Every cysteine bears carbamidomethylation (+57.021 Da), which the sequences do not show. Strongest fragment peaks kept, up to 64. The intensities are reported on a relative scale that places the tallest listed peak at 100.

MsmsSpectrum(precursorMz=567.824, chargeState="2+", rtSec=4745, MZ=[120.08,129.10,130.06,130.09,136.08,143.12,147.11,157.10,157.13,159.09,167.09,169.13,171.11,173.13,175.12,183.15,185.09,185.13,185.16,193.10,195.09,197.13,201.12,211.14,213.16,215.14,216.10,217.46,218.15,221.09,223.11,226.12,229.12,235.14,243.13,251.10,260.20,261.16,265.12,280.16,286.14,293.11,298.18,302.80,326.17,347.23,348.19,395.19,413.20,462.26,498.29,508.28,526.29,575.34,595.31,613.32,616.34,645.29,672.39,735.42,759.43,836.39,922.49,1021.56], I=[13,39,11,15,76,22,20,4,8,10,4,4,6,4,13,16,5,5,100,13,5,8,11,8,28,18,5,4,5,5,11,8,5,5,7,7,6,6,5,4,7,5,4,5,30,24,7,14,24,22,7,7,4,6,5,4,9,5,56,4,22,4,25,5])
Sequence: IVYSPLDSLK (confidence 0.99)
Share of listed intensity explained: 68%
Bond coverage: 9 of 9
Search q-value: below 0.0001
Source protein: Hydrogenase maturation factor (hypD, B4F2X5)
Location: 122-131
Precursor neutral mass: 1133.633 Da
Residues the ladder does not order: none
Peak annotations:
147.11 y1
260.20 y2
347.23 y3
462.26 y4
575.34 y5
672.39 y6
759.43 y7
922.49 y8
1021.56 y9
213.16 b2
129.10 y1-H2O
130.09 y1-NH3
185.16 a2
157.10 int SP-CO
173.13 int SL-CO
183.15 int PL-CO
185.09 int SP
201.12 int SL
211.14 int PL
223.11 int YS-CO
229.12 int LD
251.10 int YS
280.16 int SPL-H2O
298.18 int SPL
326.17 int PLD
413.20 int SPLD
526.29 int PLDSL
136.08 Imm-Y

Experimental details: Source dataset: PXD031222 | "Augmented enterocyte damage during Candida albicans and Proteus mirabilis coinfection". Organisms in this study: Candida albicans and Proteus mirabilis HI4320. Sample conditions: strain: HI4320; medium: KBM cell culture medium; treatment: none (unconditioned medium); time: 5 h. Protein digestion was performed with trypsin. The instrument used was Q Exactive HF.